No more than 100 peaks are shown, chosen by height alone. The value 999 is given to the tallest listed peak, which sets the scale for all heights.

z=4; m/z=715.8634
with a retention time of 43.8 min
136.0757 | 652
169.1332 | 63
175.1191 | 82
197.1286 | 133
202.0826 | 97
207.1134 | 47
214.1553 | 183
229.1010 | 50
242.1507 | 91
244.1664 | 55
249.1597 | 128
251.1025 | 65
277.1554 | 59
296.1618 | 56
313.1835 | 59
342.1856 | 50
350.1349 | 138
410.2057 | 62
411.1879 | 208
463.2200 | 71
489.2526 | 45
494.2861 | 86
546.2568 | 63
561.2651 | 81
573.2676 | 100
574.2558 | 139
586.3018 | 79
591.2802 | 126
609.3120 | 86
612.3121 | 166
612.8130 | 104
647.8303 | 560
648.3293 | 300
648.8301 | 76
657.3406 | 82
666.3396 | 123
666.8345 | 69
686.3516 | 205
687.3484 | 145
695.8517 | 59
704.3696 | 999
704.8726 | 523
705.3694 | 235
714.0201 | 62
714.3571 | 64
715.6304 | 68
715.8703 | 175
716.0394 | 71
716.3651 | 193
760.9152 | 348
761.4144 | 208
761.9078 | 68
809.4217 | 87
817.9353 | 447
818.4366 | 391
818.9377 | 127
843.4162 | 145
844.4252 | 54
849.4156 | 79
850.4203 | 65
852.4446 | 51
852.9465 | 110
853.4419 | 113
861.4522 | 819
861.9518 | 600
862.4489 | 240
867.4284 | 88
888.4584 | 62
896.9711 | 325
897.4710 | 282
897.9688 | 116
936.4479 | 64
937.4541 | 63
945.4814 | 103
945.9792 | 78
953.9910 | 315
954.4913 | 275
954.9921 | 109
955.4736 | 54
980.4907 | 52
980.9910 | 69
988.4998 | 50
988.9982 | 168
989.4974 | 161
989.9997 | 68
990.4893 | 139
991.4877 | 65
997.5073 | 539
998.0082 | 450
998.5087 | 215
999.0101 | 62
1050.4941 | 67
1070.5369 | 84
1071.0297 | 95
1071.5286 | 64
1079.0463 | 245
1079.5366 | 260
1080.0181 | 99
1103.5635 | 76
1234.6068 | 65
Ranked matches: {"QLADYLYSNASNLLANAVSKDDYRR": "99%"}
PTMs: none
Chemical formula: C124H194N36O42
Intensity explained: 80%
Bonds covered: 15 of 24
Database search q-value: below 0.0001
From protein: Uncharacterized protein (Celly_2654, F0R9X6)
Protein's organism: Cellulophaga lytica
Neutral mass: 2859.424 Da
Order not fixed by the main ion series: Q1-L2, D4-Y5, N16-D21, Y23-R24
Ions assigned:
  136.0757 immonium Y
  175.1191 y1
  202.0826 int SN
  214.1553 a2
  242.1507 b2
  249.1597 int YL-CO
  251.1025 int YS
  277.1554 int YL
  296.1618 b3-NH3
  313.1835 b3
  350.1349 int ADY
  410.2057 b4-H2O
  411.1879 b4-NH3
  463.2200 int LADY
  494.2861 y3
  573.2676 b5-H2O
  574.2558 b5-NH3
  591.2802 b5
  609.3120 y4
  612.3121 y10++
  612.8130 y10++ M+1
  647.8303 y11++
  648.3293 y11++ M+1
  648.8301 y11++ M+2
  686.3516 b6-H2O
  687.3484 b6-H2O M+1
  695.8517 y12-NH3++
  704.3696 b6
  705.3694 b6 M+1
  760.9152 y13++
  761.4144 y13++ M+1
  809.4217 y14-NH3++
  817.9353 y14++
  818.4366 y14++ M+1
  818.9377 y14++ M+2
  849.4156 b7-H2O
  850.4203 b7-H2O M+1
  852.9465 y15-NH3++
  853.4419 y15-NH3++ M+1
  861.4522 y15++
  861.9518 y15++ M+1
  862.4489 y15++ M+2
  867.4284 b7
  888.4584 y16-NH3++
  896.9711 y16++
  897.4710 y16++ M+1
  897.9688 y16++ M+2
  936.4479 b8-H2O
  937.4541 b8-H2O M+1
  945.4814 y17-NH3++
  945.9792 y17-NH3++ M+1
  953.9910 y17++
  954.4913 y17++ M+1
  954.9921 y17++ M+2
  988.4998 y18-H2O++
  988.9982 y18-NH3++
  989.4974 y18-NH3++ M+1
  989.9997 y18-NH3++ M+2
  997.5073 y18++
  998.0082 y18++ M+1
  998.5087 y18++ M+2
  999.0101 y18++ M+3
  1050.4941 b9-H2O
  1070.5369 y19-NH3++
  1071.0297 y19-NH3++ M+1
  1071.5286 y19-NH3++ M+2
  1079.0463 y19++

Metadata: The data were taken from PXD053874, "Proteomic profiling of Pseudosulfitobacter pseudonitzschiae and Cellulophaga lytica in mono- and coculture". The study covers Cellulophaga lytica and Pseudosulfitobacter pseudonitzschiae. Sample conditions: material: cells from agar colonies; medium: RMAR agar (1.2% agar). Protease for the digest: trypsin. Data were collected with HCD fragmentation on Orbitrap Exploris 480.